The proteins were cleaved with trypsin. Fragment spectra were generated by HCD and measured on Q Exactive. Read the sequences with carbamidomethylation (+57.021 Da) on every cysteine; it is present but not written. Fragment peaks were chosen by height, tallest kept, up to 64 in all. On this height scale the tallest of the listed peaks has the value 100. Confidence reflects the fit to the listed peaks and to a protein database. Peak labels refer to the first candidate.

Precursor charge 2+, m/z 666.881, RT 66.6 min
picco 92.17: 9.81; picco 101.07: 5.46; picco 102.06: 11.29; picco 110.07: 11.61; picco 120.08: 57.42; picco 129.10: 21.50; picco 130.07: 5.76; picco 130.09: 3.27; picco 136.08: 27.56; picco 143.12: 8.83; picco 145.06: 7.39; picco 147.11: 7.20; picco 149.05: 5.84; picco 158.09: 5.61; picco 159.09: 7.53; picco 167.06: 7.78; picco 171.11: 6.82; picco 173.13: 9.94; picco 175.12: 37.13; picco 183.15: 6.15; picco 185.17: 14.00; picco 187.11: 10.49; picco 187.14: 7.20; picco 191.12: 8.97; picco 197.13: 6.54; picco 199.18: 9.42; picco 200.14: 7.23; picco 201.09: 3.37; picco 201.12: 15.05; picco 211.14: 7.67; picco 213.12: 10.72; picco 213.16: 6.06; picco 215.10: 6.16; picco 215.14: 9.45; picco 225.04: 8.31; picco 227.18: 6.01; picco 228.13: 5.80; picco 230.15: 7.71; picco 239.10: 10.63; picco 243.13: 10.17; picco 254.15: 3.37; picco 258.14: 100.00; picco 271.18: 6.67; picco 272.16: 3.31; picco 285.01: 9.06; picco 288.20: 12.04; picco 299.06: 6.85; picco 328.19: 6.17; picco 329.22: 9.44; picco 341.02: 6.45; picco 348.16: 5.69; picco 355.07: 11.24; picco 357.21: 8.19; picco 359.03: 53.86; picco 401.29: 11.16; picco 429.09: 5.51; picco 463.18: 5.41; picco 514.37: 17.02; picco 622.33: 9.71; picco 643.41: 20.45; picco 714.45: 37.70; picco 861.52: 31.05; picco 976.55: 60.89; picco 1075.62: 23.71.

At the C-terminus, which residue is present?
Arginine, R.

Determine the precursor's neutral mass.
The calculation (m/z − 1.00728) × 2 returns 1331.747 Da.

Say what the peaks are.
* 175.12 = y1
* 288.20 = y2
* 401.29 = y3
* 514.37 = y4
* 643.41 = y5
* 714.45 = y6
* 861.52 = y7
* 976.55 = y8
* 1075.62 = y9
* 145.06 = b2
* 258.14 = b3
* 357.21 = b4
* 158.09 = y1-NH3
* 271.18 = y2-NH3
* 230.15 = a3
* 329.22 = a4
* 143.12 = internal-GL-CO
* 171.11 = internal-GL
* 185.17 = internal-LV-CO
* 187.11 = internal-VD-CO
* 199.18 = internal-IL-CO
* 201.09 = internal-AE
* 213.16 = internal-LV
* 215.10 = internal-VD
* 215.14 = internal-EI-CO
* 227.18 = internal-IL
* 243.13 = internal-EI
* 328.19 = internal-LVD
* 348.16 = internal-FAE
* 463.18 = internal-DFAE
* 102.06 = immonium E
* 120.08 = immonium F

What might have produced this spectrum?
SGLVDFAEILLR 99%

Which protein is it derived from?
DNA helicase II (uvrD, B6EPK3), residues 184 to 195.